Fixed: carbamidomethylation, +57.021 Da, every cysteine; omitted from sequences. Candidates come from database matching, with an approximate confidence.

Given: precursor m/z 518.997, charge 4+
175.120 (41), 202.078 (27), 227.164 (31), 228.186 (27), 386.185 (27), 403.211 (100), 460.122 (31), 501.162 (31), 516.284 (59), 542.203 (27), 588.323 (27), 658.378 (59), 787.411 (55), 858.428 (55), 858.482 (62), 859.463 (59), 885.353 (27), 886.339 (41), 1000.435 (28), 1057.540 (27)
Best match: DDSNGWDLLAQAEAALNNR
Certainty: 90%
Modifications: none | Molecular formula: C86H133N27O33 | Monoisotopic mass: 2071.9559 Da | Explained intensity: 51% | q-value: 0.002 | Protein match: Beta-barrel assembly-enhancing protease (bepA, Q8XAD2) | Position in protein: 408-426 | Protein's organism: Escherichia coli | Precursor neutral mass: 2071.959 Da | Order not fixed by the main ion series: D1-L9, A10-Q11, E13-A15
Assignments: 175.120 [y1 +R]; 403.211 [y3 +NN]; 516.284 [y4 +L]; 787.411 [y7 +EAA]; 858.428 [y8 +A]; 1057.540 [y10 +AQ]; 386.185 [y3-NH3]; 885.353 [b8-H2O]; 886.339 [b8-NH3]

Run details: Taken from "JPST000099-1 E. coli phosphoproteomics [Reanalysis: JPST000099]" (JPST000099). The sample comes from Escherichia coli. Recorded for this sample: extract: phosphopeptide enrichment. The proteins had been digested by trypsin. The mass spectrometer was TripleTOF 5600.